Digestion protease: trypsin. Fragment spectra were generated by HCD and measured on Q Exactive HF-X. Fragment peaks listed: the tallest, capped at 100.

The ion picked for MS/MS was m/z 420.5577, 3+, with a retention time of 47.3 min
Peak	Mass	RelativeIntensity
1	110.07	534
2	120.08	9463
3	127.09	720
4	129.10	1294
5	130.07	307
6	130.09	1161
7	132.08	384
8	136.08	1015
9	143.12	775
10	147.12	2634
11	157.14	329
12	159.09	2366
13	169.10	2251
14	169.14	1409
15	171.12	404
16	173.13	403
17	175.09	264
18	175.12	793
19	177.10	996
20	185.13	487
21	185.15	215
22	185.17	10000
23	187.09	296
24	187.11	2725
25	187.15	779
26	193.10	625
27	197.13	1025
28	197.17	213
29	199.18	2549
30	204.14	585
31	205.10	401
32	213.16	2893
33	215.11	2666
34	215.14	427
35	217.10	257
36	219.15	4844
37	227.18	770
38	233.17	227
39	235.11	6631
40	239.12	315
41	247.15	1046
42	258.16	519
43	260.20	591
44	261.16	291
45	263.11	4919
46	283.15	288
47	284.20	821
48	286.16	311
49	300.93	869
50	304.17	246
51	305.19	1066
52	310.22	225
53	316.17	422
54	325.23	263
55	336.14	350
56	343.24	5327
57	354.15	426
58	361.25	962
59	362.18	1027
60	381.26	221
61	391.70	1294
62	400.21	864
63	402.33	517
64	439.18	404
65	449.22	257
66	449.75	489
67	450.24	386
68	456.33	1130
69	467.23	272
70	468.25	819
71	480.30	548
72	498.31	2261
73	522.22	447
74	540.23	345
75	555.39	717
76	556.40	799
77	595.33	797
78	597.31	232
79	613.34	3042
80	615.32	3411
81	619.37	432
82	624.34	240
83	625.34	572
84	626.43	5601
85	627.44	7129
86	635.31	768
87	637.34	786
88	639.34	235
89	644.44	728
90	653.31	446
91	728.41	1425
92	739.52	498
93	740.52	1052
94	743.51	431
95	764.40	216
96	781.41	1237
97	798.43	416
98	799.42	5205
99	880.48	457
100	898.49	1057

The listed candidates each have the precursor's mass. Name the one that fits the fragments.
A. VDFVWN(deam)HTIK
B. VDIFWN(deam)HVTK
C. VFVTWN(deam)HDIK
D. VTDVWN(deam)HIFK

Select A (VDFVWN(deam)HTIK). Matched b and y ions per candidate: 10 for A, 2 for B, 3 for C and 2 for D.

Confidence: 99%
Peak annotations:
110.07 imm. H
120.08 imm. F
129.10 y1-H2O
130.09 y1-NH3
147.12 y1
159.09 imm. W
187.11 a2
215.11 b2
260.20 y2
336.14 int. N(deam)HT-H2O
343.24 y3-H2O
354.15 int. N(deam)HT
361.25 y3
362.18 b3
391.70 y6-NH3++
400.21 y6++
439.18 int. WN(deam)H
449.75 y7++
467.23 int. N(deam)HTI
480.30 y4-H2O
498.31 y4
540.23 int. WN(deam)HT
595.33 y5-H2O
613.34 y5
781.41 y6-H2O
799.42 y6
880.48 y7-H2O
898.49 y7